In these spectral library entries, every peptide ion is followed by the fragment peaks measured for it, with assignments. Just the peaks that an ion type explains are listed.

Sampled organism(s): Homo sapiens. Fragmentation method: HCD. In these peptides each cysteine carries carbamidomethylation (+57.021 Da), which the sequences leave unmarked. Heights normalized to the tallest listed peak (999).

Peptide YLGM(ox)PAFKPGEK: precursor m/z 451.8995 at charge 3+
{120.08, 44} (imm F)
{129.10, 151} (y1-H2O)
{130.09, 52} (y1-NH3)
{136.08, 999} (imm Y)
{141.10, 74} (PA-CO internal)
{147.11, 82} (y1)
{169.10, 76} (PA internal)
{171.11, 21} (LG internal)
{205.06, 94} (GM(ox) internal)
{249.16, 566} (a2)
{258.14, 21} (y2-H2O)
{276.17, 44} (FK internal)
{277.15, 43} (b2)
{284.12, 50} (PGE internal)
{316.16, 66} (b3-H2O)
{318.15, 57} (LGM(ox) internal)
{334.18, 16} (b3)
{412.22, 58} (y4-H2O)
{428.24, 25} (y8-H2O++)
{430.23, 360} (y4)
{437.24, 473} (y8++)
{444.26, 73} (PAFK internal)
{481.21, 15} (b4)
{507.27, 24} (y10-CH4SO++)
{510.76, 41} (y9++)
{539.27, 38} (y10++)
{539.77, 41} (b10++)
{558.32, 61} (y5)
{563.82, 39} (y11-CH4SO++)
{595.82, 43} (y11++)
{705.39, 142} (y6)
{758.42, 15} (y7-H2O)
{776.43, 79} (y7)
{873.48, 429} (y8)
Confidence in the match: high, 99%

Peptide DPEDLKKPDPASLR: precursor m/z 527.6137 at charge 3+
{141.10, 23} (PA-CO internal)
{169.10, 22} (PA internal)
{175.12, 65} (y1)
{185.09, 149} (a2)
{195.08, 44} (b2-H2O)
{199.11, 79} (PE-CO internal)
{213.09, 149} (b2)
{227.07, 12} (ED-H2O internal)
{227.10, 55} (PE internal)
{242.19, 39} (LK internal)
{245.08, 24} (ED internal)
{256.13, 23} (PAS internal)
{257.20, 39} (KK internal)
{272.17, 98} (y5++)
{324.12, 33} (b3-H2O)
{341.18, 28} (KPD internal)
{342.13, 109} (b3)
{370.28, 12} (LKK internal)
{375.24, 45} (y3)
{378.20, 44} (y7++)
{404.71, 14} (b7-H2O++)
{433.74, 11} (y8-NH3++)
{442.26, 62} (y8++)
{446.27, 54} (y4)
{455.21, 29} (PEDL internal)
{457.15, 44} (b4)
{462.24, 145} (b8++)
{489.27, 151} (y13+++)
{489.61, 151} (y13+++ M+1)
{506.30, 30} (y9++)
{519.76, 30} (b9++)
{525.31, 13} (y5-H2O)
{543.32, 999} (y5)
{562.84, 26} (y10++)
{563.34, 32} (y10++ M+1)
{570.24, 34} (b5)
{620.36, 90} (y11++)
{658.35, 29} (y6)
{675.88, 12} (y12-H2O++)
{684.87, 50} (y12++)
{711.40, 11} (PEDLKK internal)
{755.40, 200} (y7)
{826.43, 26} (b7)
{883.50, 39} (y8)
Confidence in the match: high, 99%

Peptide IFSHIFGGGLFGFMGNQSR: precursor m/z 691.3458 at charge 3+
{120.08, 941} (imm F)
{175.12, 118} (y1)
{177.10, 32} (FG-CO internal)
{205.10, 36} (FG internal)
{233.16, 22} (a2)
{251.12, 32} (FM-CO internal)
{262.15, 112} (y2)
{279.12, 22} (FM internal)
{352.17, 33} (FGF internal)
{390.21, 47} (y3)
{504.25, 133} (y4)
{544.25, 34} (y5-NH3)
{561.28, 999} (y5)
{598.34, 46} (b5)
{839.39, 135} (y7)
{896.41, 422} (y8)
{916.47, 135} (b9)
{1029.55, 284} (b10)
{1233.64, 139} (b12)
Confidence in the match: high, 99%